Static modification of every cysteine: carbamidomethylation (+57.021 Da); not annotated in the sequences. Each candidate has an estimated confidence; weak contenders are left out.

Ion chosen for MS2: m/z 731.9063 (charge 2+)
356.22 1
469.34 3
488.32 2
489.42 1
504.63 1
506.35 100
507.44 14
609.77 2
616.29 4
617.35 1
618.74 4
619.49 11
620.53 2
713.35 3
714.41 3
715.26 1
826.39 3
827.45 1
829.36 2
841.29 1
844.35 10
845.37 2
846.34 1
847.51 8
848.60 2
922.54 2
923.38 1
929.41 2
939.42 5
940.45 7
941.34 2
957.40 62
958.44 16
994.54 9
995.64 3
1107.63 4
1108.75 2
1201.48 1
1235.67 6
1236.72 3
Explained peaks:
y_4	506.35
y_5 +I	619.49
y_7 +DL	847.51
y_8 +F	994.54
y_9 +L	1107.63
y_10 +Q	1235.67
b_4	469.34
b_5 +F	616.29
b_7 +DL	844.35
b_8 +I	957.40
b_6-H2O	713.35
b_7-H2O	826.39
b_8-H2O	939.42
b_8-NH3	940.45
y_4 isotope	507.44
b_5 isotope	617.35
y_5 isotope	620.53
b_7 isotope	845.37
y_7 isotope	848.60
b_8-NH3 isotope	941.34
b_8 isotope	958.44
y_8 isotope	995.64
y_9 isotope	1108.75
y_10 isotope	1236.72
Possible sequences:
#1 VQQLFDLIPFSR, 99%
Modified residues: none
Elemental formula: C69H107N17O18
Calculated mass: 1461.7980 Da
Precursor mass error: +0.0 ppm
Organism: Oryza sativa
Residues the ladder does not order: V1-Q2, D6-L7, P9-R12

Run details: Sample organism: Oryza sativa. Recorded for this sample: material: undifferentiated cultured cells; extract: tryptic digest. Enzyme: trypsin. Acquired on LTQ Orbitrap. Expect fragment mass errors of up to 0.5 m/z.